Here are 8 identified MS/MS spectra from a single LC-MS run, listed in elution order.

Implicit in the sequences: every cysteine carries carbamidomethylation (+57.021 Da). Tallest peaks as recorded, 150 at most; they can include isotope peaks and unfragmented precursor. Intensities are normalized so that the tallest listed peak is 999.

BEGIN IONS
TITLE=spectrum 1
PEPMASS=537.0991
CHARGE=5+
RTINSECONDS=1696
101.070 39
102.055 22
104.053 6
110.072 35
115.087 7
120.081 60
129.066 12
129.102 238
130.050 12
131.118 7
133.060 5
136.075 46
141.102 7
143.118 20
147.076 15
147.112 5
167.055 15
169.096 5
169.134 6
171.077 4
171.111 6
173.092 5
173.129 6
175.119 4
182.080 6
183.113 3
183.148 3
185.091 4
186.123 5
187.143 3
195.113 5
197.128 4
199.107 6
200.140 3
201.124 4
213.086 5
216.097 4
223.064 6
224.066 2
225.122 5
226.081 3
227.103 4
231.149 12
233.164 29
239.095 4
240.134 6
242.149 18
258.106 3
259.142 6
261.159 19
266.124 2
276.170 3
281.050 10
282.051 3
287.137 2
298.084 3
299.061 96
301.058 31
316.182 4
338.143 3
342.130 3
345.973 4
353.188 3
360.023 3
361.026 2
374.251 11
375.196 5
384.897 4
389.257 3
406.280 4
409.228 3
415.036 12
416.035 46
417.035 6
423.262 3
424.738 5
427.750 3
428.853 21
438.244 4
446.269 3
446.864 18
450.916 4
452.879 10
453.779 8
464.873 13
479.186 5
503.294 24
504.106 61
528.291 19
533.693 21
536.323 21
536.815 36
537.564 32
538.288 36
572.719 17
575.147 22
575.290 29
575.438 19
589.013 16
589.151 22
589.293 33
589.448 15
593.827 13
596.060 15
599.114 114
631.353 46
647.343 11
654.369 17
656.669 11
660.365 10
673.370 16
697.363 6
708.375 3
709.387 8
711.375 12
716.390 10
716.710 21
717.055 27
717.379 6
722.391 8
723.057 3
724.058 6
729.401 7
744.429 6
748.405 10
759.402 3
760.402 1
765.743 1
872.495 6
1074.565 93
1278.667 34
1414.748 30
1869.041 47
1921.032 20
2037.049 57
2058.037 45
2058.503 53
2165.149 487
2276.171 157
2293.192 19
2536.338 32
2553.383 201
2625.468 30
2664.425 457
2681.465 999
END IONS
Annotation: imm Q 101.07, imm E 102.06, imm M 104.05, imm F 120.08, y1-H2O 129.10, y1 147.11, b3-H2O++ 186.12, b2-NH3 259.14, b2 276.17, y5++ 316.18, y3 374.25, b3 389.26, y7-H2O++ 427.75, y4 503.29, prec-NH3^5 533.69, y10++ 593.83, y5 631.35, b6-NH3 654.37, y19+++ 722.39, y6 744.43, b13++ 748.41, y7 872.50, y19-NH3++ 1074.57, y12 1414.75, b17-NH3 1921.03, y19 2165.15, y20-NH3 2276.17, y20 2293.19, y22-NH3 2536.34, y22 2553.38, prec 2681.47
Peptide matches:
1) KFLQPGSQRKPPMDAKQIQEARK, 90%
Mods: none

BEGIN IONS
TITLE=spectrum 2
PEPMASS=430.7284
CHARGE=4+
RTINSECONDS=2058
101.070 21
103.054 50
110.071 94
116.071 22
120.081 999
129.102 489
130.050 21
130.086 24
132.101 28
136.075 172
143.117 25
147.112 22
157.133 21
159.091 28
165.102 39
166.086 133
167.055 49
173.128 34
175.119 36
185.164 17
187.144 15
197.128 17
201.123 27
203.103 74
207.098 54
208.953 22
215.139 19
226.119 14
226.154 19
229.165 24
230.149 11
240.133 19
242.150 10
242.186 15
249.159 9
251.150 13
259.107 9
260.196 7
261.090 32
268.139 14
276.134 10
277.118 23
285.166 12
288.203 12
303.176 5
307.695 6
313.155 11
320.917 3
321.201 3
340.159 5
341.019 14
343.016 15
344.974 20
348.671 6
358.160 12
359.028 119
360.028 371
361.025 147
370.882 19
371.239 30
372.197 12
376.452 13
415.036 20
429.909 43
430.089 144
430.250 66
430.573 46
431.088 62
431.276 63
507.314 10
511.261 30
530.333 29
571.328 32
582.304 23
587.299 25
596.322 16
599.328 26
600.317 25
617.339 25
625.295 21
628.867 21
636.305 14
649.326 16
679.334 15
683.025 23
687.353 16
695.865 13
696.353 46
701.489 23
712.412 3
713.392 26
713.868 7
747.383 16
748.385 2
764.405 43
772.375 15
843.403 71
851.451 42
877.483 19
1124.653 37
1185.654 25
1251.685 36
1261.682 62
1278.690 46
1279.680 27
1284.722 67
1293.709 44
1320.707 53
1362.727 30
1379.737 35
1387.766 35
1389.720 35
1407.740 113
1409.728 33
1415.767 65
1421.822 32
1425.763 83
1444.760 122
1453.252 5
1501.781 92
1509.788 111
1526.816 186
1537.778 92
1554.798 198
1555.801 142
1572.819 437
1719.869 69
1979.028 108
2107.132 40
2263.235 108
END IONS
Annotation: imm Q 101.07, imm F 120.08, y1 166.09, b2-NH3 259.11, b2 276.13, y2-H2O 277.12, int QRPE 511.26, y10-H2O++ 587.30, y5 636.31, b12++ 713.39, y12-H2O++ 713.87, y6-NH3 747.38, y6-NH3 iso1 748.39, y6 764.41, b6 772.38, b7 843.40, y7 877.48, b11-H2O 1293.71, b12-H2O 1407.74, b12 1425.76, y12 1444.76, a13 1526.82, b13-NH3 1537.78, b13 1554.80, b13 iso1 1555.80, y13 1572.82
Peptide matches:
1) FQRPENALKRANEF, 99%
Mods: none

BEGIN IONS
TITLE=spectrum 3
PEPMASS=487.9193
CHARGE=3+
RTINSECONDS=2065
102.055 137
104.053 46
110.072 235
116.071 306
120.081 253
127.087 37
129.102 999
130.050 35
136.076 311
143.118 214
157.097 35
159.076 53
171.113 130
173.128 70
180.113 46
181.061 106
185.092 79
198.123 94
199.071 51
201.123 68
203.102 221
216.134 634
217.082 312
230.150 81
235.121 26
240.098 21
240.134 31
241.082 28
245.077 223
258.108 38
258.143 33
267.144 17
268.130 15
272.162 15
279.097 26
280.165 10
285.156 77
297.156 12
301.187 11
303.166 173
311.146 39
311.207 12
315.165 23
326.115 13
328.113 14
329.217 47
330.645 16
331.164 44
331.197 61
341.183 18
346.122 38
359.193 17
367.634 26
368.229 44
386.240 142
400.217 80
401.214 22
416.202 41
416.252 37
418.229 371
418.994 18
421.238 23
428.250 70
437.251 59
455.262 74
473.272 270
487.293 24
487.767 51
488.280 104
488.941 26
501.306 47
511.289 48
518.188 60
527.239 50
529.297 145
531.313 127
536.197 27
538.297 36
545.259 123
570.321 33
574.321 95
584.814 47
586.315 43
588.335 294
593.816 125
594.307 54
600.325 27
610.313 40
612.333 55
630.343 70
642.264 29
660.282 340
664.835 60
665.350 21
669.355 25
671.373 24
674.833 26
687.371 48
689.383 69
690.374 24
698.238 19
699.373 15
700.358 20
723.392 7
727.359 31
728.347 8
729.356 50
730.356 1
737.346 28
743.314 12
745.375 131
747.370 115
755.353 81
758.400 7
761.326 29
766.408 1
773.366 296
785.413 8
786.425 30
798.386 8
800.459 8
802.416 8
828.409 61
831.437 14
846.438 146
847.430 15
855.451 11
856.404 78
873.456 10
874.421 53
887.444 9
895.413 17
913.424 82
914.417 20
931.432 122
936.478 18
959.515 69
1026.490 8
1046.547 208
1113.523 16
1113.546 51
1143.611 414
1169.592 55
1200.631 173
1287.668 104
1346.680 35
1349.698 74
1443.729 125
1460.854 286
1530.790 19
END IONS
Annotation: imm E 102.06, y1 116.07, y3-H2O++ 157.10, y2-H2O 185.09, y2 203.10, a2 217.08, int GIS-H2O 240.13, b2 245.08, int GIS 258.14, int LTG 272.16, int SKS-H2O 285.16, int TKA 301.19, int SKS 303.17, int ISK-H2O 311.21, int KAD 315.17, b3-H2O 328.11, int ISK 329.22, b6++ 330.65, y3 331.20, int ETK-H2O 341.18, b3 346.12, int ETK 359.19, int GISK 386.24, y4-H2O 400.22, int ISKS 416.25, y4 418.23, int KADL 428.25, y5 531.31, b5 545.26, y6-H2O 570.32, y6 588.34, b6 660.28, b13-H2O++ 664.84, y13-NH3++ 665.35, y7-H2O 671.37, y7 689.38, a7 745.38, b7-H2O 755.35, b7 773.37, b8-H2O 856.40, b8 874.42, b9-H2O 913.42, b9 931.43, b11-H2O 1113.55, b13 1346.68
Peptide matches:
1) DETKADLTGISKSP, 99%
Mods: none

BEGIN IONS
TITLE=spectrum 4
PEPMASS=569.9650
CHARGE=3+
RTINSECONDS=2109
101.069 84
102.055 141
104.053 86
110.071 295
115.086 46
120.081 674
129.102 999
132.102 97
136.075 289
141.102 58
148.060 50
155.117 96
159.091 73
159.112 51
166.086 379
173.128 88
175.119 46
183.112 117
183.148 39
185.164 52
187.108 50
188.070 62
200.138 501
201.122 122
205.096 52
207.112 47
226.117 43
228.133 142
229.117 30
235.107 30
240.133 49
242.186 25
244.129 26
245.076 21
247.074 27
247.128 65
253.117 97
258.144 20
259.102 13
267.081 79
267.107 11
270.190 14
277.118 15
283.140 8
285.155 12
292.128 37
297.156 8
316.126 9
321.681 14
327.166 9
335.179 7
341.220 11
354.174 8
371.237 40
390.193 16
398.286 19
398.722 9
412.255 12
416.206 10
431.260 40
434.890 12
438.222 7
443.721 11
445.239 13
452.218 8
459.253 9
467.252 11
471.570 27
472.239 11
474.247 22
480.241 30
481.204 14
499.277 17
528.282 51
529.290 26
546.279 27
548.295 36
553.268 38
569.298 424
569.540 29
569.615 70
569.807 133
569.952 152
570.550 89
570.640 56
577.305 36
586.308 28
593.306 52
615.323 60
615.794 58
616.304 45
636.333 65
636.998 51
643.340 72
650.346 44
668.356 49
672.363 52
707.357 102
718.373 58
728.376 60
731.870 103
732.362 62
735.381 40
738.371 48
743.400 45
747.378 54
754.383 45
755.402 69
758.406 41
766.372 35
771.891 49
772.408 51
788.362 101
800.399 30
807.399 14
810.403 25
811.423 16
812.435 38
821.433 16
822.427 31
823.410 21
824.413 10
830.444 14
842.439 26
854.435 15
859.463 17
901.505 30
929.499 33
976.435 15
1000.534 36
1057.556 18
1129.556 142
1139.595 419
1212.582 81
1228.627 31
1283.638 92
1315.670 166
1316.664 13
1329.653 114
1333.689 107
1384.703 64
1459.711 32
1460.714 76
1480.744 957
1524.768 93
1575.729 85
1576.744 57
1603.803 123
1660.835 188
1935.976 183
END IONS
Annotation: imm F 120.08, y1 166.09, a2 200.14, b2 228.13, y2-H2O 235.11, int SVA-H2O 240.13, y2 253.12, int SVA 258.14, int GGGS 259.10, b3 285.16, y3-H2O 292.13, y6 481.20, y13++ 577.31, b17++ 728.38, y17-H2O++ 731.87, y17-NH3++ 732.36, b8 755.40, b18++ 771.89, b9 842.44, prec++ 854.44, b11 1057.56, b12-NH3 1139.60, y17 1480.74, b18-H2O 1524.77
Peptide matches:
1) NLGGGRSISKSVAGGGGSF, 90%
Mods: none

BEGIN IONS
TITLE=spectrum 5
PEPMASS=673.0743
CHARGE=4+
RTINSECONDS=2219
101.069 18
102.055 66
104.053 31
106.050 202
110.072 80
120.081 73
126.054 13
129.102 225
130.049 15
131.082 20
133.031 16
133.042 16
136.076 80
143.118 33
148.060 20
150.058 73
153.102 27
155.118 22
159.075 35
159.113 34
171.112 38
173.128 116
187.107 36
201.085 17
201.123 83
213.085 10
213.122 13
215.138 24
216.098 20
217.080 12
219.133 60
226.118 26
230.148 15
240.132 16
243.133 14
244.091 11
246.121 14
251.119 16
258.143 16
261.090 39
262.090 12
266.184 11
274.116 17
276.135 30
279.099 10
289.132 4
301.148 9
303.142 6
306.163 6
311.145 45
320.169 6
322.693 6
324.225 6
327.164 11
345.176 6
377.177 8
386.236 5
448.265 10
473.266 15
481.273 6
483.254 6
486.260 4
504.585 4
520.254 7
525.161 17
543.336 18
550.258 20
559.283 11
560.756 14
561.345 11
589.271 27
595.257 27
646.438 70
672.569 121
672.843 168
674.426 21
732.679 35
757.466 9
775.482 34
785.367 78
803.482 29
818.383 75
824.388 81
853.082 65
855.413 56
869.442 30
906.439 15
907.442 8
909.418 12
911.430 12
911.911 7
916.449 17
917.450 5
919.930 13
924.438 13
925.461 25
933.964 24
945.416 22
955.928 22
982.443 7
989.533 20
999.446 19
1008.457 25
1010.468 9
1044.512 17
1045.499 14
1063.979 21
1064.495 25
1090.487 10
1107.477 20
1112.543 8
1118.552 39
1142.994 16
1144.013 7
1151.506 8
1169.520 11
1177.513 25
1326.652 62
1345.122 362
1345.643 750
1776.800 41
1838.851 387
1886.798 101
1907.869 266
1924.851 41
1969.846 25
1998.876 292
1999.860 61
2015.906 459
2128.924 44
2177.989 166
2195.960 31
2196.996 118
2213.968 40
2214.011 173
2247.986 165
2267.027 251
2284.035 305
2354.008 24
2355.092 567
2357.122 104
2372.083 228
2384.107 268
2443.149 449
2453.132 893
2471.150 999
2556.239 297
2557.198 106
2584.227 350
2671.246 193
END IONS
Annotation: imm E 102.06, imm M 104.05, y1 106.05, int SA-CO 131.08, imm C(cam) 133.04, imm Y 136.08, int AV-CO 143.12, int SA 159.08, int VS-CO 159.11, int AV 171.11, int VS 187.11, y2-H2O 201.12, int LE-CO 215.14, y2 219.13, int SAV-H2O 240.13, int LE 243.13, int SAV 258.14, int CK 289.13, b2-NH3 303.14, y3 306.16, b2 320.17, int SAVS 345.18, int KSAV 386.24, b3 448.27, b4-H2O 543.34, b4 561.35, a6 775.48, b6 803.48, b13-NH3++ 818.38, b21+++ 824.39, b14++ 855.41, b15++ 919.93, b8 989.53, b17++ 1063.98, b15 1838.85, y17 1886.80, b16 1998.88, y19 2128.92, b18-NH3 2197.00, b18 2214.01, b19-H2O 2267.03, b20 2384.11, a21 2443.15, b21-H2O 2453.13, b21 2471.15, a22 2556.24, b22 2584.23
Peptide matches:
1) YRKLLEGEECRMSGECKSAVSIS, 99%
Mods: only the fixed ones

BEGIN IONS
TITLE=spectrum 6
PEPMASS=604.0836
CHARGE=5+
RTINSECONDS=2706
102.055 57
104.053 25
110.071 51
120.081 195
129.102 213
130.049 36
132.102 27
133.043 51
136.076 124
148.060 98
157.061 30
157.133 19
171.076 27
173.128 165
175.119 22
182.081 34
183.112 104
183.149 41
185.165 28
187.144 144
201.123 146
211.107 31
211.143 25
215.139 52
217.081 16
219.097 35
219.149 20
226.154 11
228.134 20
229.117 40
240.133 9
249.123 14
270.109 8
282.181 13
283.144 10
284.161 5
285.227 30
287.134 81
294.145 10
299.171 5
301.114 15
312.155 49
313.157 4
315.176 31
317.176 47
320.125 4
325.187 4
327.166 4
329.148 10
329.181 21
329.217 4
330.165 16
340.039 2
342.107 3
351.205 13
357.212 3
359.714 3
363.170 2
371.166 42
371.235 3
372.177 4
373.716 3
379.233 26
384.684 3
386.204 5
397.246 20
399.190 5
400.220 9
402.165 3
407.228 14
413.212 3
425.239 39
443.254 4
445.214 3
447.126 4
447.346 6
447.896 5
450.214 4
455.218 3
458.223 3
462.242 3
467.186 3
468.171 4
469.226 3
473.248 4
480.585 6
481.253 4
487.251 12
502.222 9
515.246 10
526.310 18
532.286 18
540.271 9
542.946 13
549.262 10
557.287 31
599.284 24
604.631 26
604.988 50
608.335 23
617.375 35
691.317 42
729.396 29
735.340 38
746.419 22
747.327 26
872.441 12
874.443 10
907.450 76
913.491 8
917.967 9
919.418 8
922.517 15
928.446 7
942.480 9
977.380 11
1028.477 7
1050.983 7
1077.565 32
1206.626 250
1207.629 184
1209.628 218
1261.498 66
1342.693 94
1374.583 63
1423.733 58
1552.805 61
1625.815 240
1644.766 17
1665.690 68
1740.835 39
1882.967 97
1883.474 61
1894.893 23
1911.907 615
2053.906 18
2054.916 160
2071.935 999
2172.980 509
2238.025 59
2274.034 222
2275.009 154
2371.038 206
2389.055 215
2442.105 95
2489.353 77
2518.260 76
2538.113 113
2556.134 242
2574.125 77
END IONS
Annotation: a1 102.06, imm H 110.07, imm C(cam) 133.04, y1 175.12, int TI-CO 187.14, a2 201.12, b2-H2O 211.11, int TI 215.14, int DT 217.08, int IN 228.13, b2 229.12, int INA 299.17, int NAD 301.11, b3-H2O 312.16, b3-H2O iso1 313.16, int TIN 329.18, b3 330.17, y7+++ 351.21, int TINA 400.22, b4-H2O 425.24, int CGND 447.13, y10+++ 480.59, b5 557.29, y15+++ 691.32, y11 1625.82, y12 1740.84, y14-NH3 1894.89, y14 1911.91, y15-H2O 2053.91, y15-NH3 2054.92, y15 2071.94, y16 2172.98, y17 2274.03, y18-H2O 2371.04, y18 2389.06, y20-H2O 2556.13, y20 2574.13
Peptide matches:
1) EVTINADTTCGNDWVCEHRWRQIR, 99%
Mods: only the fixed ones

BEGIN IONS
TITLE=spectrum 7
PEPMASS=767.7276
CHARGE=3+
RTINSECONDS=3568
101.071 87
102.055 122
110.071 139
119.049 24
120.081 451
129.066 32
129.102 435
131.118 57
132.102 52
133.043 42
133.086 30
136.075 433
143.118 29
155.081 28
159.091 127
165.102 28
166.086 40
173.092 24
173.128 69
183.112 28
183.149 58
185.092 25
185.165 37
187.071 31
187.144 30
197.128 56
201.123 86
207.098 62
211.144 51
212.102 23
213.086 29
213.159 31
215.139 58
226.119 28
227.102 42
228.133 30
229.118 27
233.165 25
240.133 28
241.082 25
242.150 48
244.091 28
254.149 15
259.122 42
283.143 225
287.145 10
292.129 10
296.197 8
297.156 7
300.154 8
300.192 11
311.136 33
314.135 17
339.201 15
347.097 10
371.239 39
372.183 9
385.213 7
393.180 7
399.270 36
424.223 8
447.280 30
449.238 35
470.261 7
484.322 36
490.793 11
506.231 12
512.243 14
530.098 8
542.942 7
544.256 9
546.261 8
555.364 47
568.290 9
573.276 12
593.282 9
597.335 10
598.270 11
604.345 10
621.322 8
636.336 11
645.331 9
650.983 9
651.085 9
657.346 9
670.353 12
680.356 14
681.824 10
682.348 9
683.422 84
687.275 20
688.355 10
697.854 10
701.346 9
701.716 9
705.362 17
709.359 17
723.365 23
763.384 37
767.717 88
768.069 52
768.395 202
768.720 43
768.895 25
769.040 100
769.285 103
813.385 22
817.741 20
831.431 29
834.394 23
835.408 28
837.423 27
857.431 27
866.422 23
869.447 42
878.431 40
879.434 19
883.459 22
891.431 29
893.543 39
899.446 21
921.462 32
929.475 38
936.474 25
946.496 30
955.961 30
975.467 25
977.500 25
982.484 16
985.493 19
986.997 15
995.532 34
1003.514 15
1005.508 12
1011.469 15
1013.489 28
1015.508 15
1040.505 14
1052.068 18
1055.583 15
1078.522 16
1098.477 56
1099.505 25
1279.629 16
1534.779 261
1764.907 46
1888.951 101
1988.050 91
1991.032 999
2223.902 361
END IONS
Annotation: imm Q 101.07, imm E 102.06, imm F 120.08, y1 132.10, imm Y 136.08, imm W 159.09, y2-H2O 213.16, a2 283.14, int QAP 297.16, b2 311.14, int SPE 314.14, int PLQ 339.20, y8++ 447.28, y4 484.32, y9++ 490.79, int PEER 512.24, y5 555.36, y6 683.42, y8 893.54, y17-H2O++ 987.00, y15 1764.91, y17 1991.03
Peptide matches:
1) YFPEERWSPESPLQAPRVL, 90%
Mods: none

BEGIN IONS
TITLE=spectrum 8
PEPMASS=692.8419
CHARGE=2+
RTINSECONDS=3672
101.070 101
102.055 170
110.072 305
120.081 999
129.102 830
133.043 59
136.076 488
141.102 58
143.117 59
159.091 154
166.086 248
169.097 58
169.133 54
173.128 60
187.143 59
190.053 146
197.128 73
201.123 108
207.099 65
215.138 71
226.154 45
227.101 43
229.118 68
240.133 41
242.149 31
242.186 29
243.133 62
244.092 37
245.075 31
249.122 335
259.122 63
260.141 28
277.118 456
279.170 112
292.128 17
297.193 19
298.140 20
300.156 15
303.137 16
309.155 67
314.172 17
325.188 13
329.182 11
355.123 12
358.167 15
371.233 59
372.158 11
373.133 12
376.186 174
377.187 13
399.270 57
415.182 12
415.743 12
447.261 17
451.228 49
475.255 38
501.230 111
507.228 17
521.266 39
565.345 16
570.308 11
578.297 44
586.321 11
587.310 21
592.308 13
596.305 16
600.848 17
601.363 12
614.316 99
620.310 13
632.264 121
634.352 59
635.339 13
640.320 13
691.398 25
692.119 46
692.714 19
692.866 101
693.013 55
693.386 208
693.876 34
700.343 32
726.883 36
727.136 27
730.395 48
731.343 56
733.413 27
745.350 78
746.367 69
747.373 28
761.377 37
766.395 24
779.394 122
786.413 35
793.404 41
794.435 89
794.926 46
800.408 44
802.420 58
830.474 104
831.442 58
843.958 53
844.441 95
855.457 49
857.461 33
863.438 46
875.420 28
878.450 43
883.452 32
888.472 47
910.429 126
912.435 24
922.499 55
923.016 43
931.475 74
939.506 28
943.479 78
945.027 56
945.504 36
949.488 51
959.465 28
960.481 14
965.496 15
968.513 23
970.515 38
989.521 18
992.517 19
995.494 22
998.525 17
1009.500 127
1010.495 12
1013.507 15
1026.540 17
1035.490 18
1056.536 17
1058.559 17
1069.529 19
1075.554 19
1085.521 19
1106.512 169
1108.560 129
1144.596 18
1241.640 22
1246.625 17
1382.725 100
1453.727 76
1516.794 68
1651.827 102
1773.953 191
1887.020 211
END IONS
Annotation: imm E 102.06, imm F 120.08, y1 166.09, int GAL 242.15, int DGA 244.09, a2 249.12, b2 277.12, y2 279.17, int EDGA 373.13, b3 376.19, b3 iso1 377.19, a4 447.26, b4 475.26, y7-H2O 761.38, y7 779.39, b7 863.44, y8 910.43, y9 1009.50, y9 iso1 1010.50, b9 1035.49, b10 1106.51, y10 1108.56
Peptide matches:
1) FEVVMKEDGALF, 99%
Mods: none

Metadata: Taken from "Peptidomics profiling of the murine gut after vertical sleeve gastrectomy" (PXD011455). This sample is of Mus musculus origin. Tissue homogenised in 6M guanidine HCl, proteins precipitated with 80% acetonitrile, HLB micro-elution SPE, reduction and alkylation; nano and normal flow LC-MS/MS on Ultimate 3000 with Q Exactive Plus, data-dependent acquisition, intact peptide search. The sample: extract: 80% acetonitrile supernatant, HLB solid phase extraction, reduced and alkylated peptides. Sample preparation did not include digestion with a protease.